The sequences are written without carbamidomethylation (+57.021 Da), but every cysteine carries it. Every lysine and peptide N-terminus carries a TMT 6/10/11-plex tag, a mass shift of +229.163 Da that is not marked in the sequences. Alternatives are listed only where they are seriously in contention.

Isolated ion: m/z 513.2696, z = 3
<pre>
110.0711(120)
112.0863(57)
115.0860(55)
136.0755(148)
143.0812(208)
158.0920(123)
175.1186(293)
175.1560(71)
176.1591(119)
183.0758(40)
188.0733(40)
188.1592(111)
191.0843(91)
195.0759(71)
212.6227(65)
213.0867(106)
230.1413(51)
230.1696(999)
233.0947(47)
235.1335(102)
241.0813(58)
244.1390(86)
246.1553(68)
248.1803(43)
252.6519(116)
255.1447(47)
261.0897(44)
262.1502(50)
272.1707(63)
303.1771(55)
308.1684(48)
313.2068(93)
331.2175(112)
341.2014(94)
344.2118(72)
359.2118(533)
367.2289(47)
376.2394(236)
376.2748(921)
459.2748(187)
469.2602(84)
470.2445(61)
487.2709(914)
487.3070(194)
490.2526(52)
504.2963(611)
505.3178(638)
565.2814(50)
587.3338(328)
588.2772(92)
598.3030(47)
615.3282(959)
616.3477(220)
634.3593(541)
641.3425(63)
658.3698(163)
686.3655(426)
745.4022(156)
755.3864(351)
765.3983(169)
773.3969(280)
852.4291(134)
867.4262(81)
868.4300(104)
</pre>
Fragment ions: tag ion 230.1696, internal ME-CO 233.0947, internal ME 261.0897, a1 331.2175, b1 359.2118, y1 376.2748, a2 459.2748, b2-H2O 469.2602, b2-NH3 470.2445, b2 487.2709, y2-H2O 487.3070, y2 505.3178, a3 587.3338, b3-NH3 598.3030, b3 615.3282, y3-H2O 616.3477, y3 634.3593, a4 658.3698, b4 686.3655, a5 745.4022, b5-H2O 755.3864, y4 765.3983, b5 773.3969, y5 852.4291
Candidate: EQQASMEEK
Match probability: 99%
Molecular formula: C58[13C]8H110N14[15N]2O23S
Mass error: +0.7 ppm
Share of listed intensity explained: 67%
Cleavages seen: 8 of 8
Protein match: Nucleoprotein TPR (TPR, P12270)
Location: 266-274
Species: Homo sapiens
Residues the ladder does not order: none

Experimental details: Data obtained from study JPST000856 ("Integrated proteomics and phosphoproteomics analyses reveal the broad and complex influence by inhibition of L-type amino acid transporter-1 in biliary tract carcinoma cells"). Material from Homo sapiens was analysed. Sample conditions: strain: KKU-213; material: biliary tract cancer cells; extract: whole proteome. Proteolysis was carried out with trypsin. These spectra were measured on Q Exactive.